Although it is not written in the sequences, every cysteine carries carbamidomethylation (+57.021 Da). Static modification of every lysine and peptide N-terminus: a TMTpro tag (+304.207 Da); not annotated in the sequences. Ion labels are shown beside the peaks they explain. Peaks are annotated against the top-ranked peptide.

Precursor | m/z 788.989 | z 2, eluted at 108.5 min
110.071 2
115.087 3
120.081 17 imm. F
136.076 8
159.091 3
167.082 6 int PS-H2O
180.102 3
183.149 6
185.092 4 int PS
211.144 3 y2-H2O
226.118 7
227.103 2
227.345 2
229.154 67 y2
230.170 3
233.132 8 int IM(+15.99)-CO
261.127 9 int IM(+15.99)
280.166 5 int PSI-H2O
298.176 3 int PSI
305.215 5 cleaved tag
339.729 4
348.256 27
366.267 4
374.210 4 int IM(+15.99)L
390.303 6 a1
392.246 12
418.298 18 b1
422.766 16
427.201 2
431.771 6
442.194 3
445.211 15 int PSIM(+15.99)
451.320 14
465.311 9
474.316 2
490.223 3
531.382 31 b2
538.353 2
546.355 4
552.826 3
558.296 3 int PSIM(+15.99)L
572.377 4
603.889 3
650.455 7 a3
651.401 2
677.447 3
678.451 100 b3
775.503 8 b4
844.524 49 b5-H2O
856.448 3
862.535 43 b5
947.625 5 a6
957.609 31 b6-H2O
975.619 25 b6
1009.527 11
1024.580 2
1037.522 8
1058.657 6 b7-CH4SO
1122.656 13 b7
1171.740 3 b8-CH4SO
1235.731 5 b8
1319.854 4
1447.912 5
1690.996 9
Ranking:
1) IIFPSIM(+15.99)LLPL (prob. 0.99)
Formula: C71[13C]7H130N12[15N]2O17S
Intensity explained: 71%
Bonds covered: 9 of 10
Residues whose order the peaks leave open: P10-L11

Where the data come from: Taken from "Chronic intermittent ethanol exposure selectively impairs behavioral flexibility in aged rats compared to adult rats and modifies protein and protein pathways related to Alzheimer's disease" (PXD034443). Sample organism: Rattus norvegicus. The digest was prepared with trypsin. For these measurements the instrument was Q Exactive HF.